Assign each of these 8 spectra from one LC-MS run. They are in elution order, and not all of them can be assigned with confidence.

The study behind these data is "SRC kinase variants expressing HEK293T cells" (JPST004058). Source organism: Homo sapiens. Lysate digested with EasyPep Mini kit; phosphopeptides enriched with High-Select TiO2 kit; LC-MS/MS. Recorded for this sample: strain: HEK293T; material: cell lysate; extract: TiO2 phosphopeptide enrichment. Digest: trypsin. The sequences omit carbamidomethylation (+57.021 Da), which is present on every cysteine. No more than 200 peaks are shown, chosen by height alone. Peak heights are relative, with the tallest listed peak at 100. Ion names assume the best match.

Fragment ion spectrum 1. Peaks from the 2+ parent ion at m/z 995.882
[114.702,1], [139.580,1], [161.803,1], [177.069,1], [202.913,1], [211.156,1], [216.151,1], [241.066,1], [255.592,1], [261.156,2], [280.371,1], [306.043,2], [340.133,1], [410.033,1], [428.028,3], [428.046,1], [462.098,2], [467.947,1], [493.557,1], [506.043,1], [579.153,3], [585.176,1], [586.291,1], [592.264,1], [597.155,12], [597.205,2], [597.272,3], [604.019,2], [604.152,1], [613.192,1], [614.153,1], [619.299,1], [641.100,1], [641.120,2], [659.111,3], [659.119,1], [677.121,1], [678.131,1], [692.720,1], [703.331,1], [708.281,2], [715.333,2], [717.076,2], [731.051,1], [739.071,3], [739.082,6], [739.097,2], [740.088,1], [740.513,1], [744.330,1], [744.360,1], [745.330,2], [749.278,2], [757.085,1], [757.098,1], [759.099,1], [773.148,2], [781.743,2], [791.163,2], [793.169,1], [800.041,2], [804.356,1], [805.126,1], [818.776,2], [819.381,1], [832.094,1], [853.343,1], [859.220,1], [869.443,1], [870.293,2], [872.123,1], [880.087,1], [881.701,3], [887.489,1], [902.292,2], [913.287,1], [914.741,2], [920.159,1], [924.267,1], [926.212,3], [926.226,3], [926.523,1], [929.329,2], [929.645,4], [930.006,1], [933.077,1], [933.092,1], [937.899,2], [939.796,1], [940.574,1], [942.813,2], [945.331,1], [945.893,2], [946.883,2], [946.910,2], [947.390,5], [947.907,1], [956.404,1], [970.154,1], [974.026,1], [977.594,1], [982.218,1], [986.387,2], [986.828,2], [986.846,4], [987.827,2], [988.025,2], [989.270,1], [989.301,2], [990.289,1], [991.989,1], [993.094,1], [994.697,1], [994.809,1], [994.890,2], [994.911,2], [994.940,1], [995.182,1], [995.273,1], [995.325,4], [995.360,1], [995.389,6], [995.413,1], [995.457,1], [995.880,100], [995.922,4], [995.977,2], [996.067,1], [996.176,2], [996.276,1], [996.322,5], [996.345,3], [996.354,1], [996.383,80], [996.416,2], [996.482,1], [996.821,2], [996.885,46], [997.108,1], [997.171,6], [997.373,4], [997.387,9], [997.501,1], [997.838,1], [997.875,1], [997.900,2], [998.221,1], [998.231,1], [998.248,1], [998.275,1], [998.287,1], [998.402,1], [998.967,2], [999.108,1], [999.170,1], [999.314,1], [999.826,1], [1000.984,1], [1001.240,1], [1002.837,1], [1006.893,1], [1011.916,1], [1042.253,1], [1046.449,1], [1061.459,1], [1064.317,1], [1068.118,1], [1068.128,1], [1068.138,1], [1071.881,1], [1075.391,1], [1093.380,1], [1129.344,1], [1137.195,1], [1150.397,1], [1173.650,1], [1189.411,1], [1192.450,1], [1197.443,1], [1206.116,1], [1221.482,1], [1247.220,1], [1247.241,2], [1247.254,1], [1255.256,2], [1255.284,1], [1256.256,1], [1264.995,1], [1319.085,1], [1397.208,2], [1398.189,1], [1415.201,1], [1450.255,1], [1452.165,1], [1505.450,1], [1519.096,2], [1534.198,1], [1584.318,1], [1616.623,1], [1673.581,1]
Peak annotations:
y2 +NK 261.16
y5 +TDD 592.26
b5 586.29
b6 +E 715.33
b10 1197.44
precursor-H3PO4²⁺ 946.88
precursor²⁺ 995.88
Proposed peptide: RSDVQEES[Phospho]EGSDTDDNK, probability 35% or RSDVQEESEGS[Phospho]DTDDNK, probability 20%
These differ only in where the modification sits.

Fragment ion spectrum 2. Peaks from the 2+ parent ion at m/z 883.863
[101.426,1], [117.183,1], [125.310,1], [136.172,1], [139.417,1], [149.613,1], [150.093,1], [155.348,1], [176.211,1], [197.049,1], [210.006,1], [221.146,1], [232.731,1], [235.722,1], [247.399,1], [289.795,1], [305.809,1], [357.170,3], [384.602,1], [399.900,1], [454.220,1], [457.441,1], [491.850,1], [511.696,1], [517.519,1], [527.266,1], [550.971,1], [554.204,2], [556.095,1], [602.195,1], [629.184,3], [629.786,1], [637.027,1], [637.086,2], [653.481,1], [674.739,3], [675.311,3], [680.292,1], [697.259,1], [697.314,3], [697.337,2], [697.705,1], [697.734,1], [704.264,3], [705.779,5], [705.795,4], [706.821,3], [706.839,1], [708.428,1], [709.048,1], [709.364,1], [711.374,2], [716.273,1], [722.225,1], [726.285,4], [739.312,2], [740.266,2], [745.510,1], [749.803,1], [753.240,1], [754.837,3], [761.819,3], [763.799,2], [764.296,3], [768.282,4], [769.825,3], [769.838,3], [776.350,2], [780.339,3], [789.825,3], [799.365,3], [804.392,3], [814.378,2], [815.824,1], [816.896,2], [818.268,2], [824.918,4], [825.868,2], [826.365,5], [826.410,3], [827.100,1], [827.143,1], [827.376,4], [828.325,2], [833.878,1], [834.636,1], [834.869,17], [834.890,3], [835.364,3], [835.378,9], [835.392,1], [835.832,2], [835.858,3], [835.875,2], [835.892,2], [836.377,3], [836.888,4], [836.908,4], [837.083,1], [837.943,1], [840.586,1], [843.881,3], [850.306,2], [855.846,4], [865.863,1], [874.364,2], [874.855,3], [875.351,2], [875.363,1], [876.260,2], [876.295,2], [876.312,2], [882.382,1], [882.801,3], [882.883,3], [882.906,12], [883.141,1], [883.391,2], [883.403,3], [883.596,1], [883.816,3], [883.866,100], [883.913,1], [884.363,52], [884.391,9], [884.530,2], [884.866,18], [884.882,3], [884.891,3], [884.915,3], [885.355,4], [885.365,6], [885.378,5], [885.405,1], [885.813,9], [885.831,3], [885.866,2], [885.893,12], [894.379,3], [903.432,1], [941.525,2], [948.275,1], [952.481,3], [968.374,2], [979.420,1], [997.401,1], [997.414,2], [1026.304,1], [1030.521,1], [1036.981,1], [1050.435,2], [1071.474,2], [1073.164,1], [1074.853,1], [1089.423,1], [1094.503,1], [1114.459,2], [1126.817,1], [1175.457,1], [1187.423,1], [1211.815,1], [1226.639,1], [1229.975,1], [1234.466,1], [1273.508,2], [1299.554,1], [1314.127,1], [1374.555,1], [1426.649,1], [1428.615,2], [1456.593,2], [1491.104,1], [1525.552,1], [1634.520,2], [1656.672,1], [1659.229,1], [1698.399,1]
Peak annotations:
y5 697.26
y6 +A 768.28
y8 +AE 968.37
y12²⁺ 705.78
y13 +D 1525.55
b3 +IQD 357.17
b4 +P 454.22
y7-H3PO4 799.37
y10-H3PO4 1114.46
precursor-H3PO4²⁺ 834.87
precursor-H2O²⁺ 874.86
precursor-H3PO4²⁺ isotope 835.36
precursor-H3PO4²⁺ isotope 835.38
precursor-H2O²⁺ isotope 875.35
precursor-H2O²⁺ isotope 875.36
Proposed peptide: IQDPTEDAEAEDT[Phospho]PR, probability 99%
Bonds covered: 6 of 14

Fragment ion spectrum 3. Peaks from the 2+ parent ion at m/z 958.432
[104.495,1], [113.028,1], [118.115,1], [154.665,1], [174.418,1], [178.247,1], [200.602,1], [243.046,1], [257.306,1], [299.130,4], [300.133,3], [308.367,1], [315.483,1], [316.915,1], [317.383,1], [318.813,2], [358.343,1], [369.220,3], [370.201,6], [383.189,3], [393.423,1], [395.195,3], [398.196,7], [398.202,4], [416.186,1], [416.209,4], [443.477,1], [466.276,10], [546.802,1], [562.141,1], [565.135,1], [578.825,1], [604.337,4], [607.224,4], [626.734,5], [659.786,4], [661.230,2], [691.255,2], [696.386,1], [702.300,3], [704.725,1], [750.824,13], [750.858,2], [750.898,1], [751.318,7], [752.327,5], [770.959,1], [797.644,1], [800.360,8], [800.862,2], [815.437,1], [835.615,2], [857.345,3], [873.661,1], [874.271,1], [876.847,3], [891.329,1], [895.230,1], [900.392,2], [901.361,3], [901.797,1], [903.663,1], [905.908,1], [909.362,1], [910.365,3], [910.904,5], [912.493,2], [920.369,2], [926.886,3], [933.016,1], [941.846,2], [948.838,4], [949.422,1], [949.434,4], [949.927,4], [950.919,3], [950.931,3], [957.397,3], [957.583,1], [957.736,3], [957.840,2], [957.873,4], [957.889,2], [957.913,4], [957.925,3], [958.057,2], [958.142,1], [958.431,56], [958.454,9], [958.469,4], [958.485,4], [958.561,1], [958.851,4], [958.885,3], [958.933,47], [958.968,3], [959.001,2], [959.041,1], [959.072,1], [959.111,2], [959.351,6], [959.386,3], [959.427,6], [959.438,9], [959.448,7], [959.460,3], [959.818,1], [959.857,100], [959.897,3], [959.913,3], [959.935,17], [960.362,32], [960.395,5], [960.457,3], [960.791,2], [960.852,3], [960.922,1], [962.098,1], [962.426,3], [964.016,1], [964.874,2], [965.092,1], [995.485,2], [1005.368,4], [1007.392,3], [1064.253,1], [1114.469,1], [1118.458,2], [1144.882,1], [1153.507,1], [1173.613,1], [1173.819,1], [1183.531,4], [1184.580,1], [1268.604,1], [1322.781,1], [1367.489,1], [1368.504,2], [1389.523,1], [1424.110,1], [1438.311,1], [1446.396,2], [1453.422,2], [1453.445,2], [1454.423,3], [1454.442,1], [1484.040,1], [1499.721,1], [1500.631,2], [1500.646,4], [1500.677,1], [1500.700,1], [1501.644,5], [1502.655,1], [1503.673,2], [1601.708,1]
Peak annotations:
y7 891.33
y8 +N 1005.37
y9 +I 1118.46
y12²⁺ +SPT 702.30
y13 +P 1500.65
y13²⁺ 750.82
y14²⁺ +V 800.36
b4 416.21
y16-H2O²⁺ 905.91
b3-H2O 299.13
b4-H2O 398.20
precursor-H2O²⁺ 949.43
precursor²⁺ 958.43
internal PSPT 383.19
y13²⁺ isotope 751.32
y14²⁺ isotope 800.86
y13 isotope 1501.64
y13 2nd isotope 1502.66
Proposed peptide: SQTVPSPTINNSGQY[Phospho]SR, probability 90%
Bonds covered: 6 of 16

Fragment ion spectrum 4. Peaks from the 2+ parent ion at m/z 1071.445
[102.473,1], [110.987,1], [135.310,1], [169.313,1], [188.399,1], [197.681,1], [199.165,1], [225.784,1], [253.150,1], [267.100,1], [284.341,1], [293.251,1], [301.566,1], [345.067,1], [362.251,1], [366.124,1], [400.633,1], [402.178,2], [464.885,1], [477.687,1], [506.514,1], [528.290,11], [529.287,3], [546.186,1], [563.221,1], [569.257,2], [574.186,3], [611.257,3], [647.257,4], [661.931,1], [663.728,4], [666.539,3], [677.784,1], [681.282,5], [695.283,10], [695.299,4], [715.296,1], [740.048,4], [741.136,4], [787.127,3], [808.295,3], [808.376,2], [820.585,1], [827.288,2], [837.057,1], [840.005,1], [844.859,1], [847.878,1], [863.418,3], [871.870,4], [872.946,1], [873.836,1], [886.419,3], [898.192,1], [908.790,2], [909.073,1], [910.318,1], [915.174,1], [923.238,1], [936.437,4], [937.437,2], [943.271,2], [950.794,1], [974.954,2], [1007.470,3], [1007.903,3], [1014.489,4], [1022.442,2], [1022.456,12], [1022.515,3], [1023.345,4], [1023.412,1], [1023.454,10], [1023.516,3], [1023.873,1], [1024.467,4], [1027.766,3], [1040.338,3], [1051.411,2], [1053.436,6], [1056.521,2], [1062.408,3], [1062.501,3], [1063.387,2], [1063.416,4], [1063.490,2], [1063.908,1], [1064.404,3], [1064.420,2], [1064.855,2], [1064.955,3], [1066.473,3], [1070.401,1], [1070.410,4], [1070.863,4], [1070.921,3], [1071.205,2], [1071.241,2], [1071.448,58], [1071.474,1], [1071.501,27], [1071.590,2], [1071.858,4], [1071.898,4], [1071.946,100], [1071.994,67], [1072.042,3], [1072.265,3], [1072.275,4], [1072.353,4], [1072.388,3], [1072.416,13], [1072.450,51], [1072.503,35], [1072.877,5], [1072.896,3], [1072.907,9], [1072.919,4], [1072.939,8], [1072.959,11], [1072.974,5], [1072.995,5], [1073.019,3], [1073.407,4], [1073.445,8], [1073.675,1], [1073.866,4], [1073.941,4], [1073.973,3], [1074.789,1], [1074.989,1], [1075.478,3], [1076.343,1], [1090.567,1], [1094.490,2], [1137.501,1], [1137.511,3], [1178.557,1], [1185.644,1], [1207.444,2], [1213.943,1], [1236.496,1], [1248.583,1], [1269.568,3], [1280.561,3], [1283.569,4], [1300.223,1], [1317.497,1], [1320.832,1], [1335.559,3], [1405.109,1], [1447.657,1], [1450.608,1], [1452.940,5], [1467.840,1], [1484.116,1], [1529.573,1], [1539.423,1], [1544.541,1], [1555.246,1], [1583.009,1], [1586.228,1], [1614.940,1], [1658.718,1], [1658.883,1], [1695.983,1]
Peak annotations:
y5 528.29
y6 +S[Phospho] 695.28
y7 +L 808.38
y8 +Q 936.44
y9 +A 1007.47
y12 +SGE 1280.56
b3 +SWQ 402.18
b12-NH3 1317.50
precursor-H3PO4²⁺ 1022.46
precursor²⁺ 1071.45
y8 isotope 937.44
Proposed peptide: SWQEDSESGEAQLS[Phospho]PQAGR, probability 90%
Bonds covered: 7 of 18

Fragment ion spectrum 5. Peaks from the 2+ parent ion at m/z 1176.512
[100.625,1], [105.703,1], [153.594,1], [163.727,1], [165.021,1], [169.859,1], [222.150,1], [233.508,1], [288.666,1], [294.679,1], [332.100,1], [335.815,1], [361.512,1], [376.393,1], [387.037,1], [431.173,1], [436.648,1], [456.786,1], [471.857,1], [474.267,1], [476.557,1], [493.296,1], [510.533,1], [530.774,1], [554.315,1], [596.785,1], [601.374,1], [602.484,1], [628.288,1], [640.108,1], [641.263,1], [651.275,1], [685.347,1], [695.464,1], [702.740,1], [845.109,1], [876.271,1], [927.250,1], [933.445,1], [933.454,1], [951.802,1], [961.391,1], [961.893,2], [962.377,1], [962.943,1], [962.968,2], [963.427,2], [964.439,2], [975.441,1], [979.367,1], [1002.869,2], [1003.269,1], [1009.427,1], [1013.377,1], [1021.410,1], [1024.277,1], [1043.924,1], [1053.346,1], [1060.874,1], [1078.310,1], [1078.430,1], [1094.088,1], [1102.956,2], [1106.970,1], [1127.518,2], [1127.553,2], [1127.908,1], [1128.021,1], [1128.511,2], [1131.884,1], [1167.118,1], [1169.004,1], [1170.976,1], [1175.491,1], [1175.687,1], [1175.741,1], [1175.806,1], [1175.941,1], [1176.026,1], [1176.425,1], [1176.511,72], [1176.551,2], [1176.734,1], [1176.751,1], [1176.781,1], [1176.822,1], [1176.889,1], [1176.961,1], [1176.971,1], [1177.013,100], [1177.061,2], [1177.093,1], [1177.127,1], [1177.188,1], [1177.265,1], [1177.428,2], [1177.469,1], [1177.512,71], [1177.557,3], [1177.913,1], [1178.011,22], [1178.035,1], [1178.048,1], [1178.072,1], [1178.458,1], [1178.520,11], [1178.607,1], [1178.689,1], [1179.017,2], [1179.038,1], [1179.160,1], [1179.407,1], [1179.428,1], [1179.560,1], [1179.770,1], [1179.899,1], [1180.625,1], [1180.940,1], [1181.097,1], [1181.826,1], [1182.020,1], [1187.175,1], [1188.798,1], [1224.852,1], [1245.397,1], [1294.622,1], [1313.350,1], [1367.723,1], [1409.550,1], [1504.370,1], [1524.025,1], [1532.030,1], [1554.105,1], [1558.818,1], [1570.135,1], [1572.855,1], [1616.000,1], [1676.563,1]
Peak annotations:
y4 474.27
y5 +S[Phospho] 641.26
y9 1009.43
b9 961.39
y18-H3PO4²⁺ 933.45
precursor-H3PO4²⁺ 1127.52
precursor²⁺ 1176.51
precursor-H3PO4²⁺ isotope 1128.02
Proposed peptide: SWDSSSPVDRPEPEAAS[Phospho]PTTR, probability 85%
Bonds covered: 4 of 20

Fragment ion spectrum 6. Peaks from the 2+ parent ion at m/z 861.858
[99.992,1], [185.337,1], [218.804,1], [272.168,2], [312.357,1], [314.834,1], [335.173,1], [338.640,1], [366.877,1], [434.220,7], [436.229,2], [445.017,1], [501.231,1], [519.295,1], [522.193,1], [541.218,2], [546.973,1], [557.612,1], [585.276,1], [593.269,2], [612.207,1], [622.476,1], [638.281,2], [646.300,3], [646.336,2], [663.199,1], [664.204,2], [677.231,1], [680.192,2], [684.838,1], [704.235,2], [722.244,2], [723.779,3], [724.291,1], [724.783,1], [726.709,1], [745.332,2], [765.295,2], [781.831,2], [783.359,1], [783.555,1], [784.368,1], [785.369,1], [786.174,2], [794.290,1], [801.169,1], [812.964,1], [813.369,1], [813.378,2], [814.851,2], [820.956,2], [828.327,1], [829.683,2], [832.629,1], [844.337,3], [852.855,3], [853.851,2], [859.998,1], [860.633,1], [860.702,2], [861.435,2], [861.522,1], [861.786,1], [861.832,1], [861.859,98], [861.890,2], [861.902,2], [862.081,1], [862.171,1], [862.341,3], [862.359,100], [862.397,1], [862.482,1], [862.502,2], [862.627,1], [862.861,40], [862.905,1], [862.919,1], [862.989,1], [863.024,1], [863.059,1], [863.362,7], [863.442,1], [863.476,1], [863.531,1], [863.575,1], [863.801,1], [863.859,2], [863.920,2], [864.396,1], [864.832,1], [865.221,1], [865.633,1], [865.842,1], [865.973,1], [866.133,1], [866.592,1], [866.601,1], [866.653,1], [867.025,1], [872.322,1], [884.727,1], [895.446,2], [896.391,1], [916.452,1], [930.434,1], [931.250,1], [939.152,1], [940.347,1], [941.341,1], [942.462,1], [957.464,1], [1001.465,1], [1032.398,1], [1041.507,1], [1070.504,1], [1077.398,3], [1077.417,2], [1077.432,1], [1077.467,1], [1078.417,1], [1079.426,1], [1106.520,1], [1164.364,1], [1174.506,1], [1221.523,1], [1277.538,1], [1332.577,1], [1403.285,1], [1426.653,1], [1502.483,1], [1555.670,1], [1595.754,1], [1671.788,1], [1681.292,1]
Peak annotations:
y4 434.22
y6 +PD 646.30
y7 +H 783.36
y8 +F 930.43
y9 +A 1001.47
y9²⁺ 501.23
y12²⁺ +Y[Phospho]DS 723.78
b5 722.24
b7 +AF 940.35
b8 +H 1077.42
b12²⁺ 724.29
y10-H2O 1070.50
y11-H2O²⁺ 593.27
b5-H2O 704.24
precursor-H2O²⁺ 852.86
precursor²⁺ 861.86
y7 isotope 784.37
y7 2nd isotope 785.37
b8 isotope 1078.42
Proposed peptide: YIY[Phospho]DSAFHPDTGEK, probability 80% or YIYDS[Phospho]AFHPDTGEK, probability 20%
These differ only in where the modification sits.

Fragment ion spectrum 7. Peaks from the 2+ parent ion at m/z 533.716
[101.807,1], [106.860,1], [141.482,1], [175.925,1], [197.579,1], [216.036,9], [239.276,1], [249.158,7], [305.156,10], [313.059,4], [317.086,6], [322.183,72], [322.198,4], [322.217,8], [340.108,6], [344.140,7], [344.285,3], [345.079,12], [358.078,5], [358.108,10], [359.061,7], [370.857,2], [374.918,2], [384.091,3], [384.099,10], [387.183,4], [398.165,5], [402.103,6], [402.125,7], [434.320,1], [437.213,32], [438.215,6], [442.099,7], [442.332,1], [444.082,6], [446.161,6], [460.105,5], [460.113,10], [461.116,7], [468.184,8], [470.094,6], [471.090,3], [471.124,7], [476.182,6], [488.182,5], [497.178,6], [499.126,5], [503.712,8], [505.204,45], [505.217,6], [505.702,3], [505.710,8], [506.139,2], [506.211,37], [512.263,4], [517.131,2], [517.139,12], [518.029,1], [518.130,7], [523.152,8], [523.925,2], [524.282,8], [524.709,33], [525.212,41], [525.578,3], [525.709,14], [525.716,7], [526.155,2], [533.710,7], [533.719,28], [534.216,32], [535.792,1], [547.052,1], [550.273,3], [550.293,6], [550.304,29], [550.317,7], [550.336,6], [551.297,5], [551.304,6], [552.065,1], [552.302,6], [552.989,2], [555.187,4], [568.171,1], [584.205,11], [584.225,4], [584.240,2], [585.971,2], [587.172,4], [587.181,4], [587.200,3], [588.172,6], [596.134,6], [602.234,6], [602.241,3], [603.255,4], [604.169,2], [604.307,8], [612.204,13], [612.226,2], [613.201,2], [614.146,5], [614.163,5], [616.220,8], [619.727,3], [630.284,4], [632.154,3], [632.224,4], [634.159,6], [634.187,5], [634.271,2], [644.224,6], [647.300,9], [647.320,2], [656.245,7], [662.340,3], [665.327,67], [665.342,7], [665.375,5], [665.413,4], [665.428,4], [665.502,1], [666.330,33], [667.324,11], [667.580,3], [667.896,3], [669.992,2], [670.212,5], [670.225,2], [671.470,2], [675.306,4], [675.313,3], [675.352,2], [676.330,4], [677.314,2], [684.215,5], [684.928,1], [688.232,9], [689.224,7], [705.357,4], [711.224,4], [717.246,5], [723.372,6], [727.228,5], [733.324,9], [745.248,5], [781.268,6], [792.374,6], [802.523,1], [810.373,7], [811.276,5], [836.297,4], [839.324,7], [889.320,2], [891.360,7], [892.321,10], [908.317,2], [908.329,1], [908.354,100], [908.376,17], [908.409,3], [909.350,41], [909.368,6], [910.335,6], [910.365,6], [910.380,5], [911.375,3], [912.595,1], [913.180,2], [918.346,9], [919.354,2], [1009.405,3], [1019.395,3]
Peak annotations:
y2 +FR 322.18
y3 +D 437.21
y4 +L 550.29
y5 +D 665.33
y6 +Y[Phospho] 908.35
y7 +T 1009.41
y7²⁺ 505.20
b3 +GTY[Phospho] 402.10
b4 +D 517.14
b6 +LD 745.25
b7 +F 892.32
y2-NH3 305.16
y5-H2O 647.32
y6-NH3²⁺ 446.16
b3-H2O 384.10
b4-H2O 499.13
b5-H2O 612.20
b6-H2O 727.23
a6 717.25
precursor-H2O²⁺ 524.71
precursor-NH3²⁺ 525.21
internal Y[Phospho]D 359.06
internal TY[Phospho]D-H2O 442.10
internal TY[Phospho]D 460.11
internal Y[Phospho]DLD 587.17
y3 isotope 438.22
y7²⁺ isotope 505.70
y7²⁺ isotope 505.71
precursor-NH3²⁺ isotope 525.71
precursor-NH3²⁺ isotope 525.72
b5-H2O isotope 613.20
y6 isotope 909.35
Proposed peptide: GTY[Phospho]DLDFR, probability 99%
Bonds covered: 7 of 7

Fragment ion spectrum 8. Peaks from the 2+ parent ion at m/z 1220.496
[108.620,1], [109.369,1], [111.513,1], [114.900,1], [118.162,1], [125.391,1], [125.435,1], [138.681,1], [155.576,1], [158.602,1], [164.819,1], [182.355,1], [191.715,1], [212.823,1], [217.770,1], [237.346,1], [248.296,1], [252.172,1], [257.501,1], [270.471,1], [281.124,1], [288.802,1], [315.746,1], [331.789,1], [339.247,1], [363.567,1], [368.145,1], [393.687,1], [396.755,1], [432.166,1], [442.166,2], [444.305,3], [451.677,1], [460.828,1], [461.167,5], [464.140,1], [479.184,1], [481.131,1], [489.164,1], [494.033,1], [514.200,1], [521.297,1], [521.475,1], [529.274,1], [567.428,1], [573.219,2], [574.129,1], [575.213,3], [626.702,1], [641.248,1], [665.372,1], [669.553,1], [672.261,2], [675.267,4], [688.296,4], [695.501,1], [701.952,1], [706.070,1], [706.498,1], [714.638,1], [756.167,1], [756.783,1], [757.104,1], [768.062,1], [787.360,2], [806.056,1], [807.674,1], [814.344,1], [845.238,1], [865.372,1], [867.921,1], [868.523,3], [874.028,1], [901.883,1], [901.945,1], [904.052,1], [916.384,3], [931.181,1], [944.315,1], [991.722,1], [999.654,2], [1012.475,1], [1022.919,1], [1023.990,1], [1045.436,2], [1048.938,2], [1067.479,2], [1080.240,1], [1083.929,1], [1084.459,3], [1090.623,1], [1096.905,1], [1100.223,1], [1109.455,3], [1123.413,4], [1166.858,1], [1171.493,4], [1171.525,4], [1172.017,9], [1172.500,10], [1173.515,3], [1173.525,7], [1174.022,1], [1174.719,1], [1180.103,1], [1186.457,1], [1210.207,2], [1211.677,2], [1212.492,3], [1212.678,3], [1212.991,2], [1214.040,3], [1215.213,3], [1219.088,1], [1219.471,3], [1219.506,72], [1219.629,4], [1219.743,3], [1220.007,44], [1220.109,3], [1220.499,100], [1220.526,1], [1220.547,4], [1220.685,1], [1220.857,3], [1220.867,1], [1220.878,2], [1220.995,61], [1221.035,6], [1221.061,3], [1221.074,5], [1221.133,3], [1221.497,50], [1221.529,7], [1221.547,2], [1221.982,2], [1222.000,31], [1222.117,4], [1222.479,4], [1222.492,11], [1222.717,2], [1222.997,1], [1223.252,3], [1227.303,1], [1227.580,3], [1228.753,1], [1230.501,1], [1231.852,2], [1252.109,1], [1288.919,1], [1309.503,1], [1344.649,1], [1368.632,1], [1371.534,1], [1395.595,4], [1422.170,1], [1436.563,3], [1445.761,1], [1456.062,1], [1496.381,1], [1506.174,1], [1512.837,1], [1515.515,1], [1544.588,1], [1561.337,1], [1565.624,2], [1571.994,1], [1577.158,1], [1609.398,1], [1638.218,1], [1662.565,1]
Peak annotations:
y3 +S[Phospho]QK 442.17
y4 +M 573.22
y6 +LT 787.36
y7 +E 916.38
y8 +E 1045.44
y11 +DEF 1436.56
b3 +WCN 461.17
b5 +VQ 688.30
b11 1395.60
b10-H2O 1230.50
precursor-H3PO4²⁺ 1171.49
precursor²⁺ 1220.50
Proposed peptide: WCNVQSTQDEFEELTMS[Phospho]QK, probability 90%
Bonds covered: 8 of 18